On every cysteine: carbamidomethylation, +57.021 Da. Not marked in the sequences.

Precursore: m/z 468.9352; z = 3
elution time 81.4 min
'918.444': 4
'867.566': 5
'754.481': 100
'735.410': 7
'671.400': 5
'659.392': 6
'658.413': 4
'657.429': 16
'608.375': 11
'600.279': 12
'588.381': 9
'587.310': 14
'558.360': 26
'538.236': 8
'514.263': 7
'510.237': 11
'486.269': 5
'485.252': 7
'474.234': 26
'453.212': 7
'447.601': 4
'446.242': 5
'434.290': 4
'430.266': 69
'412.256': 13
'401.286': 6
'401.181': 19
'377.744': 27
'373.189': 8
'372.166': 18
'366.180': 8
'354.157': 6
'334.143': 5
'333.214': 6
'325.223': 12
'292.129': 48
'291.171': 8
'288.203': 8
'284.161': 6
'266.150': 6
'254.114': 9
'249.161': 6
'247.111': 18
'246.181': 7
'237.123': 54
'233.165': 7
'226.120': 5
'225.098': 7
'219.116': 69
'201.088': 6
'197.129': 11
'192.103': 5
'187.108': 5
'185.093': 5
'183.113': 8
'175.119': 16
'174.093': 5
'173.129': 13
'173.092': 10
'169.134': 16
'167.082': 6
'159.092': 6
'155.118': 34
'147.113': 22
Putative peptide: M(+15.99)VSGFIPVKPSVK, 99%
Theoretical neutral mass: 1403.7847 Da
Error: -0.6 ppm
Measured neutral mass: 1403.784 Da
Order not shown by the fragments: M1-V2, G4-F5
Assignments:
147.113	y1
167.082	internal PS-H2O
169.134	internal PV-CO
183.113	b2-CH4SO
185.093	internal PS
187.108	internal VS
197.129	internal PV
219.116	a2
246.181	y2
247.111	b2
266.150	internal PSV-H2O
284.161	internal PSV
292.129	internal SGF
325.223	internal PVK
333.214	y3
334.143	b3
377.744	y7(2+)
412.256	y4-H2O
430.266	y4
434.290	y8(2+)
447.601	precursor-CH4SO(3+)
474.234	b5-CH4SO
510.237	a5
538.236	b5
558.360	y5
608.375	internal PVKPSV
657.429	y6
754.481	y7
867.566	y8

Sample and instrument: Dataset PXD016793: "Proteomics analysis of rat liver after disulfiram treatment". The analysed material came from Rattus norvegicus. Experimental condition: strain: Sprague-Dawley; material: liver; treatment: disulfiram; dose: 100 mg/kg body weight; medium: standard diet; time: 12 weeks. Digestion was done with trypsin. Which instrument and fragmentation? Q Exactive and HCD.